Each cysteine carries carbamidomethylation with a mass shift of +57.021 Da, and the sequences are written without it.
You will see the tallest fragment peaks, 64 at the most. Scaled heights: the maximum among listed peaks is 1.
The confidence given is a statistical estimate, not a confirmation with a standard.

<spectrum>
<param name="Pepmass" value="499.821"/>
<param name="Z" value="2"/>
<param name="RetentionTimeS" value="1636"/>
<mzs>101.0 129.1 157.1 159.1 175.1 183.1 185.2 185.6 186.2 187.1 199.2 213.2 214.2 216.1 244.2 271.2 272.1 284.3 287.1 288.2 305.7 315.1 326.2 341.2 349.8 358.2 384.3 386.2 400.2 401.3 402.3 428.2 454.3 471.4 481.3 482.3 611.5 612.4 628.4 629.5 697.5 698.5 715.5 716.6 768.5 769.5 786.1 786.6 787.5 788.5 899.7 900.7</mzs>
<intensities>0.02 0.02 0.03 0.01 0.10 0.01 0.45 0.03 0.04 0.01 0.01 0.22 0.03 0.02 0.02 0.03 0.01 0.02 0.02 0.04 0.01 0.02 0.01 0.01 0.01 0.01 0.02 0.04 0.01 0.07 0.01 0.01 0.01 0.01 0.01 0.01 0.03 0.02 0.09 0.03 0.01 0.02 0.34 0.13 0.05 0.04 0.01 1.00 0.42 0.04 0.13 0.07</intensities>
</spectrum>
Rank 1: VLASQVLIR (confidence 99%)
Modifications: none | Matched intensity: 85% | Bond coverage: 7 of 8 | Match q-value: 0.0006 | Order not fixed by the main ion series: Q5-V6
Fragment assignments: y1-H2O 157.1 | y1 175.1 | a2 185.2 | b2 213.2 | y2-NH3 271.2 | b3 284.3 | y2 288.2 | y3-NH3 384.3 | y3 401.3 | y3 iso1 402.3 | y5-NH3 611.5 | y5 628.4 | y5 iso1 629.5 | y6 715.5 | y6 iso1 716.6 | y7-H2O 768.5 | y7 786.6 | y7 iso1 787.5 | y8 899.7 | y8 iso1 900.7

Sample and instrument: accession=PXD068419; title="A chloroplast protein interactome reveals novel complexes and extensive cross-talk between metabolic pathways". Biological source: Chlamydomonas reinhardtii. Conditions of this sample: material: cells; genotype: expressing Venus-3xFLAG-tagged chloroplast protein; treatment: anti-FLAG affinity purification; medium: TP medium, air bubbling, 150 umol photons m-2 s-1 light; extract: FLAG pull-down eluate, in-gel tryptic digest. Digestion of the proteins employed trypsin. Instrument for these spectra: Orbitrap Fusion Lumos. Fragments were measured at unit resolution, so match them within 0.5 m/z.